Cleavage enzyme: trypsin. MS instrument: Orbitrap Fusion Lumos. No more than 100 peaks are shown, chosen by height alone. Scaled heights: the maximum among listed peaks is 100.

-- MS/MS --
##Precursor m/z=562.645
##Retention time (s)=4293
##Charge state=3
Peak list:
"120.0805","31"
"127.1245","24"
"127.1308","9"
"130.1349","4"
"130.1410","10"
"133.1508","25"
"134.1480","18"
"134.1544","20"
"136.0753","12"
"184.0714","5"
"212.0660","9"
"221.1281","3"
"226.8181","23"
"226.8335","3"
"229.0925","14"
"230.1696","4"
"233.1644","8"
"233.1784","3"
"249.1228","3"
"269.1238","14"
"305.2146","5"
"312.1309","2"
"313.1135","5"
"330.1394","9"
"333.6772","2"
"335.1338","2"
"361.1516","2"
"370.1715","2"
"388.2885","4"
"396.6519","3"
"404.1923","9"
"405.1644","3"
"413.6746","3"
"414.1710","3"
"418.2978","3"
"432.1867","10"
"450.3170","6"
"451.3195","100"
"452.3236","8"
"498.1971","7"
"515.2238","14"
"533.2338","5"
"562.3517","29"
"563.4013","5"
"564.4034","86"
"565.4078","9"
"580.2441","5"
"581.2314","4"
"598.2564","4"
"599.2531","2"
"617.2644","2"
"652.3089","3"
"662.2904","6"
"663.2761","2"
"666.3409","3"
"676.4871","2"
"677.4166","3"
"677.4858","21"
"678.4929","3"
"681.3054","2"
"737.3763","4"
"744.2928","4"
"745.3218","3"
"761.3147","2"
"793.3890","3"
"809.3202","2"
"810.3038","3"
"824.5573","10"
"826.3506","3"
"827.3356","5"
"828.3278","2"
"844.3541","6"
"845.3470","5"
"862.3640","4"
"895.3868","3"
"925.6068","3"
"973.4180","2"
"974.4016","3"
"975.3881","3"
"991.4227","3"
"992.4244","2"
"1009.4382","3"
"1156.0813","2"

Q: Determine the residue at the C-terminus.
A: Lysine, K.

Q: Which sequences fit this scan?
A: NNTPGNYTFILK(tmtpro) (99%)

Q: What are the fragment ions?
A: {"120.0805": "imm. F", "127.1245": "tag reporter", "127.1308": "tag reporter", "130.1349": "tag reporter", "130.1410": "tag reporter", "133.1508": "tag reporter", "134.1480": "tag reporter", "134.1544": "tag reporter", "136.0753": "imm. Y", "212.0660": "b2-17", "221.1281": "internal TF-28", "229.0925": "b2", "249.1228": "internal TF", "269.1238": "internal PGN", "305.2146": "intact tag", "312.1309": "b3-18", "313.1135": "b3-17", "330.1394": "b3", "335.1338": "internal GNY", "370.1715": "internal NTPG", "432.1867": "internal PGNY", "451.3195": "y1", "452.3236": "y1 isotope", "533.2338": "internal PGNYT", "564.4034": "y2", "565.4078": "y2 isotope", "580.2441": "b6-18", "581.2314": "b6-17", "598.2564": "b6", "677.4858": "y3", "678.4929": "y3 isotope", "744.2928": "b7-17", "761.3147": "b7", "824.5573": "y4", "844.3541": "b8-18", "845.3470": "b8-17", "862.3640": "b8", "925.6068": "y5", "991.4227": "b9-18", "992.4244": "b9-18 isotope", "1009.4382": "b9"}

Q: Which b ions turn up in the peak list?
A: b2, b3, b6, b7, b8 and b9.

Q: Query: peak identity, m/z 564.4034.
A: That's y2 at m/z 564.4034, in other words the last 2 residues (LK), charge 1+.

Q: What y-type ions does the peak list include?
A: y1, y2, y3, y4 and y5.